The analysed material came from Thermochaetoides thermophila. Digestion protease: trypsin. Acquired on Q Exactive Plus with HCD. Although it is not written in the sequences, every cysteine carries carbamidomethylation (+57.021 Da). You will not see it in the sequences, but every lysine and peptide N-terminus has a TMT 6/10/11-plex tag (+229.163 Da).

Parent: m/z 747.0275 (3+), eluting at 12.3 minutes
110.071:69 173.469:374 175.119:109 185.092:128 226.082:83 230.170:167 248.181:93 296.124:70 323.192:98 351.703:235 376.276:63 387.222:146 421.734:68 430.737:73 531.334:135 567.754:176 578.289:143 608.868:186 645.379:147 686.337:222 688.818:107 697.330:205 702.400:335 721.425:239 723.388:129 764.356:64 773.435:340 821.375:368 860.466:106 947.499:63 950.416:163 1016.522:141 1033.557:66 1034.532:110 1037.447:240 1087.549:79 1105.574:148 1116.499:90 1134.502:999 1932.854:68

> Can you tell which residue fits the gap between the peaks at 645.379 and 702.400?
Observed 57.021, residue mass 57.021, matched to glycine (G).

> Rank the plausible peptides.
TTVNGASSSAPSEGGESTQSR (almost certain)

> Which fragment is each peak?
y1	175.12
int(PS)	185.09
tag ion	230.17
b3	531.33
y11++	567.75
y5	578.29
b4	645.38
b5	702.40
y7	764.36
b6	773.44
y8	821.38
b7	860.47
b8	947.50
y9	950.42
b9-H2O	1016.52
b9	1034.53
y10	1037.45
b10-H2O	1087.55
b10	1105.57
y11-H2O	1116.50
y11	1134.50

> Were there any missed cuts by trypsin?
No.

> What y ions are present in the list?
y1, y5, y7, y8, y9, y10 and y11.